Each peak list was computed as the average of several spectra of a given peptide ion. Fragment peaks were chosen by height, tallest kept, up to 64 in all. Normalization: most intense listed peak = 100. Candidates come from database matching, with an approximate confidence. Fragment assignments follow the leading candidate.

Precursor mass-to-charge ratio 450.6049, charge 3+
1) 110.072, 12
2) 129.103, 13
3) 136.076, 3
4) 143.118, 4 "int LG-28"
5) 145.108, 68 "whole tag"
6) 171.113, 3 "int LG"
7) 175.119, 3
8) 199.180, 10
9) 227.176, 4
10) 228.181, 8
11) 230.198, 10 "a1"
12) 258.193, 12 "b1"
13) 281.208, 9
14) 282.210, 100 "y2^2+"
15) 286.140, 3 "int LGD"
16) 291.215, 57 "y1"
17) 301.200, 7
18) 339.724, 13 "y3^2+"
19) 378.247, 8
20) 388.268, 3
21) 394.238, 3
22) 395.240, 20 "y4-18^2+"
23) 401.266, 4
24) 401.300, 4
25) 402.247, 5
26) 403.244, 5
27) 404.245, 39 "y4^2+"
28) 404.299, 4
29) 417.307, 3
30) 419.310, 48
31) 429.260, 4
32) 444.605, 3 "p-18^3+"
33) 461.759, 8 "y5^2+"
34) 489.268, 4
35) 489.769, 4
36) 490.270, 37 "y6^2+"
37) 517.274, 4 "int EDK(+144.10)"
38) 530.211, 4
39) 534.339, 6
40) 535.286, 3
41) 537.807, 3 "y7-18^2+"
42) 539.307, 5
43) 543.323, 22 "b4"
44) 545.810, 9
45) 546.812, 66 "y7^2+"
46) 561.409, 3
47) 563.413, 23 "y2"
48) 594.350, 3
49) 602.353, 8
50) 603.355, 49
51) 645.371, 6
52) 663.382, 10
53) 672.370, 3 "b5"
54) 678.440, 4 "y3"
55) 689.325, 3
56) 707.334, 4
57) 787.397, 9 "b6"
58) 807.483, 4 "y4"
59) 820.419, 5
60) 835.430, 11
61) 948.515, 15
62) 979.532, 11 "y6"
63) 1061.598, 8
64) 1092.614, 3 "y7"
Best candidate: (+144.10)-ILGDEDK(+144.10)K(+144.10) - 99%
PTMs: an iTRAQ 4-plex tag on the N-terminus, an iTRAQ 4-plex tag on K7 and an iTRAQ 4-plex tag on K8; Formula: C51[13C]9H104N13[15N]3O18; Intensity explained: 62%; Backbone bonds with an ion: 7 of 7; Residues whose order the peaks leave open: none

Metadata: The specimen is from Plasmodium falciparum. These are HCD spectra.